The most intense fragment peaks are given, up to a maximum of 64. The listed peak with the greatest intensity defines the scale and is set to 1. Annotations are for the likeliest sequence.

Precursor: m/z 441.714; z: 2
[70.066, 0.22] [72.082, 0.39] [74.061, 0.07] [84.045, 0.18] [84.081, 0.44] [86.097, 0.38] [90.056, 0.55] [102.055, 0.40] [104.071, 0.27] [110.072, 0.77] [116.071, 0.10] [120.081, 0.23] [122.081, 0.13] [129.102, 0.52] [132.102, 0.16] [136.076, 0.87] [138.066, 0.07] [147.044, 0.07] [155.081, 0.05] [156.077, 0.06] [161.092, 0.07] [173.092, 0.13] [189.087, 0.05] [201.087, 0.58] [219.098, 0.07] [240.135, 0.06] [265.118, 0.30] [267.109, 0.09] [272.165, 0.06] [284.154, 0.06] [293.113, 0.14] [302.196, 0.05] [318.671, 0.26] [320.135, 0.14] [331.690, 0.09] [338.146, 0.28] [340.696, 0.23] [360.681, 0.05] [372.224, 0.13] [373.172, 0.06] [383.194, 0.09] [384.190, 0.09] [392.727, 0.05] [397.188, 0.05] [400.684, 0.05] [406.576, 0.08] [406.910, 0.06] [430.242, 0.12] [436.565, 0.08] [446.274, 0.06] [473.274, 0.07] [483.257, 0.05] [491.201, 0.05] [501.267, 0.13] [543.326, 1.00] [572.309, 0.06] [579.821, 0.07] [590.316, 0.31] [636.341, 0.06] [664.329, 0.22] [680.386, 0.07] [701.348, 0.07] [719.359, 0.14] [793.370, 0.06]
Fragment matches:
m/z 90.056: y1
m/z 219.098: y2
m/z 590.316: y6
m/z 719.359: y7
m/z 293.113: b2
m/z 664.329: b6
m/z 793.370: b7
m/z 397.188: b7 2+
m/z 201.087: y2-H2O
m/z 572.309: y6-H2O
m/z 701.348: y7-H2O
m/z 265.118: a2
m/z 372.224: int(KSGV)
m/z 373.172: int(SGVE)
m/z 72.082: imm V
m/z 84.045: imm E-H2O
m/z 84.081: imm K-NH3
m/z 102.055: imm E
m/z 136.076: imm Y
ID: YEKSGVEA
Match confidence: very high
Calculated mass: 881.4131 Da
Matched intensity: 42%
Bond coverage: 4 of 7
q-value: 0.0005
Protein: Ubiquitin carboxyl-terminal hydrolase 28 (USP28, Q96RU2)
Location: 757-764
Observed mass: 881.413 Da
Order not shown by the fragments: K3-V6

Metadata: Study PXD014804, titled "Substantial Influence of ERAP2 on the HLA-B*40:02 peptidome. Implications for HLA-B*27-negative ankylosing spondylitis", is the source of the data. Taxon: Homo sapiens. Sample details: strain: HMy2.C1R transfected with HLA-B*40:02; material: B lymphoblastoid cells; extract: HLA class I-bound peptides (W6/32 immunoaffinity, acid elution). These are peptides measured without any protease digest. Instrument: Q Exactive (fragmentation by HCD).